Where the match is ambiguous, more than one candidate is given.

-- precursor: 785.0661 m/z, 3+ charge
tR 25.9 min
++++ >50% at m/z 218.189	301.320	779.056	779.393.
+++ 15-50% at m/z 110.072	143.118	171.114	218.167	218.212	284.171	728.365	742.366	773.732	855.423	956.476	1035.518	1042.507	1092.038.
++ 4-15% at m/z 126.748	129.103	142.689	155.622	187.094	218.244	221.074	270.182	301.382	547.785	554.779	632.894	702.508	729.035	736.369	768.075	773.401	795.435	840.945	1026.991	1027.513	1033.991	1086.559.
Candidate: AVVASSRLGSASSSHTSIQENHK
Est. probability: 60%
Runners-up: nothing close
Assignments: 110.072 -> Imm-H, 129.103 -> y1-H2O, 143.118 -> a2, 171.114 -> b2, 270.182 -> b3, 284.171 -> y2, 728.365 -> y21+++, 779.056 -> parent-H2O+++, 779.393 -> parent-NH3+++, 840.945 -> b18-H2O++, 855.423 -> y7, 956.476 -> y8, 1026.991 -> b21-NH3++, 1033.991 -> y20-NH3++, 1035.518 -> b21++, 1042.507 -> y20++, 1092.038 -> y21++

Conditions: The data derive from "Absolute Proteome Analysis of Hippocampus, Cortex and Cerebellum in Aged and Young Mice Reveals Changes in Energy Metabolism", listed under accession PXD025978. The specimen is from Mus musculus. Sample details: strain: C57BL/10J; extract: SDS lysate, MED FASP LysC and trypsin digest. The proteins were cleaved with trypsin. Peptides were fragmented with HCD and the spectra were recorded on Q Exactive HF.